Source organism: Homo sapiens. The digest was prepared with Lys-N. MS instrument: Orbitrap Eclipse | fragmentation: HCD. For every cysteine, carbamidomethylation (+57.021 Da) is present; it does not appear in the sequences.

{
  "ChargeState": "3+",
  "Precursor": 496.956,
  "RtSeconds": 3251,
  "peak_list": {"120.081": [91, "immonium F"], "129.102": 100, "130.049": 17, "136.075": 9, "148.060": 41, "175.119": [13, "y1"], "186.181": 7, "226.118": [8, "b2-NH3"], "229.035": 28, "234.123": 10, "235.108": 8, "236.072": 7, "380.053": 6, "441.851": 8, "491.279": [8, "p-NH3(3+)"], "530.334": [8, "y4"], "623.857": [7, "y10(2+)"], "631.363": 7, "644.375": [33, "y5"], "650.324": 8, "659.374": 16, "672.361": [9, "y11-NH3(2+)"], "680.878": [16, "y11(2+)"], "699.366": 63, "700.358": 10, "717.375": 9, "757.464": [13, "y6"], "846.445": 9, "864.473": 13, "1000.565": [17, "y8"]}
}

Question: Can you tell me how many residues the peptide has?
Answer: Its length is 12 residues.

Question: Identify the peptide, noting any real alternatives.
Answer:
  KNFVDKINLIER (99%)

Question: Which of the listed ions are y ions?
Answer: y1, y4, y5, y6, y8, y10 and y11.

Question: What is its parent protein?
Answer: DmX-like protein 2 (DMXL2, Q8TDJ6), residues 1871 to 1882.

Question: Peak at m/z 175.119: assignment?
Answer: The m/z 175.119 peak is y1, meaning the last residue (R), charge 1+.